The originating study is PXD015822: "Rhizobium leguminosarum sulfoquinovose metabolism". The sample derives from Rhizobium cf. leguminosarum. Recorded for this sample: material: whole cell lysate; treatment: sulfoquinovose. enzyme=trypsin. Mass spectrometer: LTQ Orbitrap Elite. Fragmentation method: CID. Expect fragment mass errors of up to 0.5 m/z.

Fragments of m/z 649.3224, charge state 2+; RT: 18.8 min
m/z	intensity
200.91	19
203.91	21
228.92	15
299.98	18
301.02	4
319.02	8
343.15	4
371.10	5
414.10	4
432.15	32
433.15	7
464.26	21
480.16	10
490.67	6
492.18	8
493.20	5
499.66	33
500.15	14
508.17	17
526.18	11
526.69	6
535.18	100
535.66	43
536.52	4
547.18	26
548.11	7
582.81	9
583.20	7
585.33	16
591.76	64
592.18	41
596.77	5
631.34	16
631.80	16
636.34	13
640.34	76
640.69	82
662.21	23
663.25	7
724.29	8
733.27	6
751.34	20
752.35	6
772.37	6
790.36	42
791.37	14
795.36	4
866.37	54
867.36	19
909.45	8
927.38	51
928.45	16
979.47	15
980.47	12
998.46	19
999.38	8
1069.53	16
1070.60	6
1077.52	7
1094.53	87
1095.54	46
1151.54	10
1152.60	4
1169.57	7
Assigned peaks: {"a2": 200.91, "y2": 203.91, "b2": 228.92, "b3": 299.98, "y3": 319.02, "a4": 343.15, "b4": 371.10, "y4-H2O": 414.10, "y4": 432.15, "y4 isotope": 433.15, "y8++": 464.26, "a5": 480.16, "y9++": 499.66, "b5": 508.17, "y10-H2O++": 526.18, "y10++": 535.18, "y5": 547.18, "y5 isotope": 548.11, "y11-H2O++": 582.81, "y11++": 591.76, "b6": 636.34, "prec-H2O++": 640.34, "y6": 662.21, "y6 isotope": 663.25, "b7-H2O": 733.27, "b7": 751.34, "b7 isotope": 752.35, "y7-H2O": 772.37, "y7": 790.36, "y7 isotope": 791.37, "b8": 866.37, "b8 isotope": 867.36, "y8-H2O": 909.45, "y8": 927.38, "y8 isotope": 928.45, "b9": 979.47, "b9 isotope": 980.47, "y9": 998.46, "y9 isotope": 999.38, "y10": 1069.53, "y10 isotope": 1070.60, "b10-NH3": 1077.52, "b10": 1094.53, "b10 isotope": 1095.54, "b11": 1151.54, "b11 isotope": 1152.60}
Candidate sequences:
1. DIAAHKDDLDGK (confident)
Bond coverage: 11 of 11; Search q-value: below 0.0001; Neutral mass: 1296.630 Da